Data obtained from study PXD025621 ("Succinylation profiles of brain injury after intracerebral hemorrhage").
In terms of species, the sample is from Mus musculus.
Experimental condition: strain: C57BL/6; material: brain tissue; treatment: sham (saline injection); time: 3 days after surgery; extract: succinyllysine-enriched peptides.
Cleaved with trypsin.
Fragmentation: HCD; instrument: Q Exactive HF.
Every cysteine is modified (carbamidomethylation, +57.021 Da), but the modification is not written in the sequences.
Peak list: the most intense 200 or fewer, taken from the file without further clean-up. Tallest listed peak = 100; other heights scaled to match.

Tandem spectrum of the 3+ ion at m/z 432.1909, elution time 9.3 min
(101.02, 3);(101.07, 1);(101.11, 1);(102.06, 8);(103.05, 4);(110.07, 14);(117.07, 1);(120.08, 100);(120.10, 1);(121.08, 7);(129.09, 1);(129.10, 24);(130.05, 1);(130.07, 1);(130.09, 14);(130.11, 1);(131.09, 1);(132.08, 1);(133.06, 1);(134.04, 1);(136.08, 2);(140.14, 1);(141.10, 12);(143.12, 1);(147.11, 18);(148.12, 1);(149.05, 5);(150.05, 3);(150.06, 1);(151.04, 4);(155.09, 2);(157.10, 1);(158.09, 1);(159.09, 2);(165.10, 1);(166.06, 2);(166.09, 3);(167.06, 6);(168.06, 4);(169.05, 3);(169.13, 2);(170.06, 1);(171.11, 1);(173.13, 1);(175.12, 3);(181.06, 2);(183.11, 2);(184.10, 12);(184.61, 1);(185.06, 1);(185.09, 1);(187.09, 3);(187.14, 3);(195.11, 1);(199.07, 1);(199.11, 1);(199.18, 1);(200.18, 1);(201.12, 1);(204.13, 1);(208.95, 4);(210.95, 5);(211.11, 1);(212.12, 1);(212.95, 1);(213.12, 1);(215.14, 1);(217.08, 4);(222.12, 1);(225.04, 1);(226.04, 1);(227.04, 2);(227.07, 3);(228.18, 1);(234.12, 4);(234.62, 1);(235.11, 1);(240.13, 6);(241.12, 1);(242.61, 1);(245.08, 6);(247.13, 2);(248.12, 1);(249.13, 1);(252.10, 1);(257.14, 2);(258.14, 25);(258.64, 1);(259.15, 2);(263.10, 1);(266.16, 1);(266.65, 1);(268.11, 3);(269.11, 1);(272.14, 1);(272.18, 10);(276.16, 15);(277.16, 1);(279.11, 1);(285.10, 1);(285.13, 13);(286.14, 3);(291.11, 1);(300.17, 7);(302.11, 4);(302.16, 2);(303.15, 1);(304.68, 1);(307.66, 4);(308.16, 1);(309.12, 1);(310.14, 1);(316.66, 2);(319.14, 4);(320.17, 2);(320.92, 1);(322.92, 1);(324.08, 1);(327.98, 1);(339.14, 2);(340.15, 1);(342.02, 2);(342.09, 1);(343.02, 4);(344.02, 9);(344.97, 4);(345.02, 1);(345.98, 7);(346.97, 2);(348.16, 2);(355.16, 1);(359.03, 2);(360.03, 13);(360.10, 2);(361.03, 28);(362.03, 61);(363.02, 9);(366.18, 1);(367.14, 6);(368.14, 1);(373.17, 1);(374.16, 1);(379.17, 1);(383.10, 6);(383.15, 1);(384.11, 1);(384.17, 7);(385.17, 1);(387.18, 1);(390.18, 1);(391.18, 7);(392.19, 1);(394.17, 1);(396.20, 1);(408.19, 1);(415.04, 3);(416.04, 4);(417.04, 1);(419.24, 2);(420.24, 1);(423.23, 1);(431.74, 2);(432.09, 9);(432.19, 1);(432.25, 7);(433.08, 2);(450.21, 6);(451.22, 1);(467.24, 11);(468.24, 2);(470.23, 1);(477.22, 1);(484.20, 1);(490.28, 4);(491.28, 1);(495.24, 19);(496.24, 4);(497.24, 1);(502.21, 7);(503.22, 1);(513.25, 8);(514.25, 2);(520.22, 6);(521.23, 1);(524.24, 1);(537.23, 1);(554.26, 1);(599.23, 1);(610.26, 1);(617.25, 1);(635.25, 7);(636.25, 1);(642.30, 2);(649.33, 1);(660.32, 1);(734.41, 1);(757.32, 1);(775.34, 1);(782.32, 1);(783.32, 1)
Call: FHK[Succinyl]FDEDEK (prob. 0.99)
Elemental formula: C58H79N13O21 | Calculated mass: 1293.5513 Da | Bonds covered: 7 of 8 | From protein: Glycerol-3-phosphate dehydrogenase, mitochondrial (Gpd2, Q64521) | Protein positions: 632-640 | Protein's organism: Mus musculus | Precursor neutral mass: 1293.551 Da | Residues the ladder does not order: F1-H2
Annotation: y(1) at 147.11, y(2) at 276.16, y(3) at 391.18, y(4) at 520.22, y(5) at 635.25, y(6) at 782.32, b(2) at 285.13, b(3) at 513.25, b(4) at 660.32, b(5) at 775.34, y(1)-H2O at 129.10, y(1)-NH3 at 130.09, y(2)-H2O at 258.14, y(3)-H2O at 373.17, y(3)-H2O++ at 187.09, y(4)-H2O at 502.21, y(5)-H2O at 617.25, y(6)-NH3++ at 383.15, b(3)-H2O at 495.24, b(3)-H2O++ at 248.12, b(4)-H2O at 642.30, b(5)-H2O at 757.32, b(5)-H2O++ at 379.17, a(2) at 257.14, precursor+++ at 432.19, internal DED-H2O at 342.09, internal DED at 360.10, K immonium at 101.11, E immonium at 102.06, H immonium at 110.07, F immonium at 120.08, F immonium iso1 at 121.08, y(1)-NH3 iso1 at 131.09, y(1) iso1 at 148.12, y(2)-H2O iso1 at 259.15, y(2) iso1 at 277.16, b(2) iso1 at 286.14, y(3) iso1 at 392.19, b(3)-H2O iso1 at 496.24, b(3)-H2O iso2 at 497.24, y(4)-H2O iso1 at 503.22, b(3) iso1 at 514.25, y(4) iso1 at 521.23, y(5) iso1 at 636.25, y(6) iso1 at 783.32